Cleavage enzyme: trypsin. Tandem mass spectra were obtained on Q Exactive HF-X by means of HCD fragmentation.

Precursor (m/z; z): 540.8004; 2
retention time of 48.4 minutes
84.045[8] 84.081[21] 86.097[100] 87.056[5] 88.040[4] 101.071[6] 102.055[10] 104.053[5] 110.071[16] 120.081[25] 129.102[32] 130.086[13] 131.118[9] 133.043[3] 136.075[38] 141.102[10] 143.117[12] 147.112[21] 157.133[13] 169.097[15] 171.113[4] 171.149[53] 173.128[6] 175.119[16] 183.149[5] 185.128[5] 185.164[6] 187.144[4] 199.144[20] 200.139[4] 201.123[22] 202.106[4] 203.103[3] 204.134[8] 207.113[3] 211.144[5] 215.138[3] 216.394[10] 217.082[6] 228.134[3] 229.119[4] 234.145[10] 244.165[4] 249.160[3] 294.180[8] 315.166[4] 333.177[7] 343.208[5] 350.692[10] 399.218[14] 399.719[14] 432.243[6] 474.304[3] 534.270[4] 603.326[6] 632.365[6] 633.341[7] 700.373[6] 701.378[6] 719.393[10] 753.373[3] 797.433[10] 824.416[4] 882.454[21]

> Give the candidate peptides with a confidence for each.
VVYSSLVEGK
Probability correct: 99%

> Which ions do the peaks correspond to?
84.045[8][E-H2O immonium] 84.081[21][K-NH3 immonium] 86.097[100][L/I immonium] 87.056[5][none] 88.040[4][none] 101.071[6][none] 102.055[10][E immonium] 104.053[5][none] 110.071[16][none] 120.081[25][none] 129.102[32][y1-H2O] 130.086[13][y1-NH3] 131.118[9][none] 133.043[3][none] 136.075[38][Y immonium] 141.102[10][none] 143.117[12][none] 147.112[21][y1] 157.133[13][none] 169.097[15][none] 171.113[4][none] 171.149[53][a2] 173.128[6][int(SL-CO)] 175.119[16][none] 183.149[5][none] 185.128[5][none] 185.164[6][none] 187.144[4][none] 199.144[20][b2] 200.139[4][none] 201.123[22][int(SL)] 202.106[4][none] 203.103[3][none] 204.134[8][y2] 207.113[3][none] 211.144[5][none] 215.138[3][none] 216.394[10][none] 217.082[6][none] 228.134[3][none] 229.119[4][int(VE)] 234.145[10][none] 244.165[4][none] 249.160[3][none] 294.180[8][none] 315.166[4][y3-H2O] 333.177[7][y3] 343.208[5][none] 350.692[10][none] 399.218[14][none] 399.719[14][none] 432.243[6][y4] 474.304[3][none] 534.270[4][none] 603.326[6][none] 632.365[6][y6] 633.341[7][none] 700.373[6][none] 701.378[6][y7-H2O] 719.393[10][y7] 753.373[3][none] 797.433[10][none] 824.416[4][none] 882.454[21][y8]

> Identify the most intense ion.
m/z 86.097: L/I immonium, the immonium ion of leucine or isoleucine.

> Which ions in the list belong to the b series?
b2.

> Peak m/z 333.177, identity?
At m/z 333.177: y3, corresponding to the last 3 residues (EGK), charge 1+.

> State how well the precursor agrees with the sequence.
Calc. m/z 540.8004, error 0.0 ppm.